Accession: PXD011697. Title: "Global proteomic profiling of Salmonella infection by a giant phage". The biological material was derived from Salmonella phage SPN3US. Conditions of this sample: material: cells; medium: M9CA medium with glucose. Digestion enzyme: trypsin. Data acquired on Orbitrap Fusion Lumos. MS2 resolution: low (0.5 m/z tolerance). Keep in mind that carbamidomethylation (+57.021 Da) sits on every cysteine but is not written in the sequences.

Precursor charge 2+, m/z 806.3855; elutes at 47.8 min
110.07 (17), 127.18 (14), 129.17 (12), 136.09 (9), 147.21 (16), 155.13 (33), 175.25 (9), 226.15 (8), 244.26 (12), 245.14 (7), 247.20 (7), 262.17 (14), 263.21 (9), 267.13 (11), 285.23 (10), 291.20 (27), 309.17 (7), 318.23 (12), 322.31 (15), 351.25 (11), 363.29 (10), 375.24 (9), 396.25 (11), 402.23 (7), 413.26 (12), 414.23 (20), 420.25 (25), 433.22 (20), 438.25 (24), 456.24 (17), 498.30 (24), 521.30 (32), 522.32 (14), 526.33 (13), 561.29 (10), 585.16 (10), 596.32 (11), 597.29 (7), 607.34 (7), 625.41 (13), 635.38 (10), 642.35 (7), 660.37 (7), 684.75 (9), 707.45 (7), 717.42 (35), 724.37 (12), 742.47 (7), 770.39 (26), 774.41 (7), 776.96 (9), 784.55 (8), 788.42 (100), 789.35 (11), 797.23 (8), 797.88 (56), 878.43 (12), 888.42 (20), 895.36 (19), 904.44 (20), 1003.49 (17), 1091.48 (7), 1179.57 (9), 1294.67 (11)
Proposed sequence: (+26.02)-KYDYQGNPVTGTDK
Chance of being right: 80%
Alternatives: something else, 20%
Measured neutral mass: 1610.756 Da
Labelled peaks: 127.18 (a1) | 129.17 (y1-H2O) | 136.09 (Imm-Y) | 147.21 (y1) | 155.13 (b1) | 262.17 (y2) | 318.23 (b2) | 363.29 (y3) | 402.23 (y4-H2O) | 420.25 (y4) | 433.22 (b3) | 521.30 (y5) | 522.32 (y5 M+1) | 596.32 (b4) | 625.41 (b11^2+) | 707.45 (b5-NH3) | 717.42 (y7) | 724.37 (b5) | 878.43 (b7-NH3) | 888.42 (y9) | 895.36 (b7) | 1091.48 (b9) | 1179.57 (y11) | 1294.67 (y12)